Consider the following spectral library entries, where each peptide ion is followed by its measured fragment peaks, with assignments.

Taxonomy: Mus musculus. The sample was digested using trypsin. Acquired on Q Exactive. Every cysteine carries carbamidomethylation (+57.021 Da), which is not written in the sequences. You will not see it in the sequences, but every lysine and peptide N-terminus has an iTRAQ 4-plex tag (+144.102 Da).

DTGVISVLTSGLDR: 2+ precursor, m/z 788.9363
(110.071,16) (120.081,17) (130.065,17) (136.076,24) (145.108,28)[whole tag]
(159.091,19) (175.119,100)[y1] (188.152,21) (245.129,12) (258.192,14)
(260.136,36)[b1] (288.203,43) (291.214,42) (315.214,18) (372.238,18)
(374.178,24) (392.264,14) (418.205,85)[b3] (432.220,13) (434.289,12)
(462.284,24) (471.301,17) (489.279,56)[a4] (517.273,83)[b4] (531.288,15)
(562.367,11) (630.360,24)[b5] (648.333,14)[y6] (657.258,12) (676.380,38)
(699.383,18)[b6-H2O] (717.388,14)[b6] (761.414,25)[y7] (860.484,20)[y8] (947.516,73)[y9]
(1060.599,63)[y10] (1159.665,12)[y11] (1216.688,19)[y12] (1317.737,28)[y13] (1432.765,33)
Confidence: 99%